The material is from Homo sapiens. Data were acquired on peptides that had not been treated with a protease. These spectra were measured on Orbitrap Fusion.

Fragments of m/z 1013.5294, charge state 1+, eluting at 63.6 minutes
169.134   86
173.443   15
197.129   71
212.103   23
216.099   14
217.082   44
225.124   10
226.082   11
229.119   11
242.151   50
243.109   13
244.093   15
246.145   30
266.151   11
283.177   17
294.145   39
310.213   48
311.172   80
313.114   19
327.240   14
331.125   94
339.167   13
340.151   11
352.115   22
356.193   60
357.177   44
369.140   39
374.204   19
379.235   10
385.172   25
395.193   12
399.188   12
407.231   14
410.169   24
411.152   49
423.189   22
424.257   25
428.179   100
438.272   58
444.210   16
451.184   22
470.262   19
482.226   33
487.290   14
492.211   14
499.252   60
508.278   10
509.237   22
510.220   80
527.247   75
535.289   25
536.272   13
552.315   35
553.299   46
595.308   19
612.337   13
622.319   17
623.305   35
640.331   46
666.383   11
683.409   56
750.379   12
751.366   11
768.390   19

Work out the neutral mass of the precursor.
1012.522 Da; that is (m/z − 1.00728) times 1.

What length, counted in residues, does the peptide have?
It has 9 residues.

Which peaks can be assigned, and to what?
246.145 y2 +NI | 374.204 y3 +Q | 487.290 y4 +L | 683.409 y6 +PV | 217.082 b2 +SE | 331.125 b3 +N | 428.179 b4 +P | 527.247 b5 +V | 640.331 b6 +L | 768.390 b7 +Q | 356.193 y3-H2O | 470.262 y4-NH3 | 666.383 y6-NH3 | 410.169 b4-H2O | 411.152 b4-NH3 | 509.237 b5-H2O | 510.220 b5-NH3 | 622.319 b6-H2O | 623.305 b6-NH3 | 750.379 b7-H2O | 751.366 b7-NH3 | 499.252 a5 | 612.337 a6 | 310.213 internal PVL | 311.172 internal NPV | 424.257 internal NPVL | 438.272 internal PVLQ | 552.315 internal PVLQN

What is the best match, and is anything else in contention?
SENPVLQNI (prob. 99%)

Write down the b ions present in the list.
b2, b3, b4, b5, b6 and b7.

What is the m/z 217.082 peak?
m/z 217.082 represents b2, namely the first 2 residues (SE), charge 1+.

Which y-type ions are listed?
y2, y3, y4 and y6.

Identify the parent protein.
Peptidylprolyl isomerase domain and WD repeat-containing protein 1 (PPWD1, Q96BP3), residues 424 to 432.